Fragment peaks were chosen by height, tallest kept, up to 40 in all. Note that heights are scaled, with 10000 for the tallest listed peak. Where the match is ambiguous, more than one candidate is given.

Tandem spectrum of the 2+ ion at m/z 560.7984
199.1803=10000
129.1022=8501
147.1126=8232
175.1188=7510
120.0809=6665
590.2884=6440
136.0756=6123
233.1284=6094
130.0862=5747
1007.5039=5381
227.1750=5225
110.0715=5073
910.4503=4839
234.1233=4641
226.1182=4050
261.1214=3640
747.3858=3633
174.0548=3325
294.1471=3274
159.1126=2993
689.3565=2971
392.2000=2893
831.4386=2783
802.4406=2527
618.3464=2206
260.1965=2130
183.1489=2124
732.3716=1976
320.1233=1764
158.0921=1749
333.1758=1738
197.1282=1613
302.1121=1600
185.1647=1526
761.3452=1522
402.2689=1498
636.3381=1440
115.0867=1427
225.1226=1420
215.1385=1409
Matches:
1. IPYESEAAIK	toss-up, 50%
2. LPYESEAAIK	toss-up, 50%
Measured neutral mass: 1119.582 Da
Fragment matches for the leading candidate: 129.1022 y1-18 | 130.0862 y1-17 | 136.0756 imm Y | 147.1126 y1 | 183.1489 a2 | 260.1965 y2 | 402.2689 y4 | 618.3464 y6 | 747.3858 y7 | 910.4503 y8 | 1007.5039 y9

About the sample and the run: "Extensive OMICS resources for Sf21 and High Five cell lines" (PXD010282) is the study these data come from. The study's record names Spodoptera frugiperda and Trichoplusia ni. Sample conditions: strain: Sf21; material: cells; extract: tryptic peptides, high pH reversed-phase prefractionated; method: MaxQuant Andromeda peak list, HCD FTMS. Protease: trypsin. Charge deconvolution was applied to those fragments whose charge was readable.